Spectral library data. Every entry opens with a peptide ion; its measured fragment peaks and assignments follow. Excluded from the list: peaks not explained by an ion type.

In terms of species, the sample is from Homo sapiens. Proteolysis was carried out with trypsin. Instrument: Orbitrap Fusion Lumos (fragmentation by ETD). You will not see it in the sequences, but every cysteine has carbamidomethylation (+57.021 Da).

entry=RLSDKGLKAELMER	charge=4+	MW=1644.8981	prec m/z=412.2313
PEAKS
(159.10, 57) (z1)
(174.13, 32) (c1)
(287.22, 31) (c2)
(288.14, 36) (z2)
(304.16, 9) (y2)
(374.25, 91) (c3)
(394.24, 24) (c7²⁺)
(419.18, 18) (z3)
(458.29, 53) (c8²⁺)
(489.28, 28) (c4)
(493.81, 29) (c9²⁺)
(558.33, 55) (c10²⁺)
(579.82, 27) (z10²⁺)
(614.87, 24) (c11²⁺)
(637.34, 100) (z11²⁺)
(661.31, 24) (z5)
(674.39, 10) (c6)
(680.39, 33) (c12²⁺)
(680.85, 20) (z12²⁺)
(681.36, 26) (z12²⁺ M+1)
(732.35, 49) (z6)
(737.40, 37) (z13²⁺)
(744.91, 80) (c13²⁺)
(748.36, 10) (y6)
(787.48, 13) (c7)
(860.44, 20) (z7)
(915.57, 14) (c8)
(1115.65, 8) (c10)
(1274.68, 30) (z11+H)
(1361.71, 10) (z12+H)
(1473.79, 8) (z13)
(1474.79, 17) (z13+H)
Confidence: 0.99

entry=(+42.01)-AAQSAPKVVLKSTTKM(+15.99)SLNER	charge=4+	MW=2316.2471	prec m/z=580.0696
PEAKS
(159.10, 73) (z1)
(288.14, 32) (z2)
(330.18, 41) (c3)
(515.27, 71) (z4)
(576.86, 35) (c11²⁺)
(620.37, 34) (c12²⁺)
(647.83, 29) (z11²⁺)
(713.39, 25) (c7)
(721.42, 81) (c14²⁺)
(785.47, 24) (c15²⁺)
(858.99, 24) (c16²⁺)
(877.43, 82) (z7)
(902.50, 49) (c17²⁺)
(903.00, 96) (c17²⁺ M+1)
(911.53, 44) (c9)
(959.04, 25) (c18²⁺)
(995.05, 65) (z18²⁺)
(1016.07, 20) (c19²⁺)
(1080.59, 64) (c20²⁺)
(1081.09, 100) (c20²⁺ M+1)
(1166.56, 32) (z10)
(1182.58, 60) (y10)
Confidence: 0.95